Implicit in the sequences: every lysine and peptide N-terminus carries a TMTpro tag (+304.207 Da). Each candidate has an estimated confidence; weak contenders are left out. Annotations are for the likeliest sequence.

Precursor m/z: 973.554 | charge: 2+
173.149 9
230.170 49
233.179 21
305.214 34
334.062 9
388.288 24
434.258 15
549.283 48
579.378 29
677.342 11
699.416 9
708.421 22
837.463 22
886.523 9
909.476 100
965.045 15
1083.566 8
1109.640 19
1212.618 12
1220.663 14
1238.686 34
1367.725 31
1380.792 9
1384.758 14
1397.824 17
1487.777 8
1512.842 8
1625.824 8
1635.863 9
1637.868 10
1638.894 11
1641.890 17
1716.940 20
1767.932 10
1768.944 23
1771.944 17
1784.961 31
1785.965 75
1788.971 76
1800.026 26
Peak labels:
305.214 → cleaved tag
434.258 → b1
549.283 → b2
579.378 → y2
677.342 → b3
699.416 → y6++
708.421 → y3
837.463 → y4
965.045 → parent-NH3++
1109.640 → b4
1238.686 → b5
1367.725 → b6
1380.792 → y6-NH3
1397.824 → y6
1512.842 → y7
1800.026 → b7
Best candidate: EDQKEEKQ (secure, 99%)
Calculated mass: 1945.0938 Da; Backbone bonds with an ion: 7 of 7; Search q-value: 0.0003; Source protein: Stress-70 protein, mitochondrial (Hspa9, P38647); Taxon: Mus musculus; Observed mass: 1945.093 Da; Residues whose order the peaks leave open: none

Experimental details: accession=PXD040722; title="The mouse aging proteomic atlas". The sample is from Mus musculus. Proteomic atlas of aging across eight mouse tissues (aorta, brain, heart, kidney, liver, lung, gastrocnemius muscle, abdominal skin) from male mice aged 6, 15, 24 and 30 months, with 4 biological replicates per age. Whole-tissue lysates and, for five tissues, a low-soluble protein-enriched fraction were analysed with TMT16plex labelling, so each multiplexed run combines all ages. Sample details: strain: C57BL/6J; genotype: wild type; mixed in run: ages 6, 15, 24 and 30 months. The protein sample was treated with trypsin for digestion. For these measurements the instrument was Orbitrap Fusion Lumos.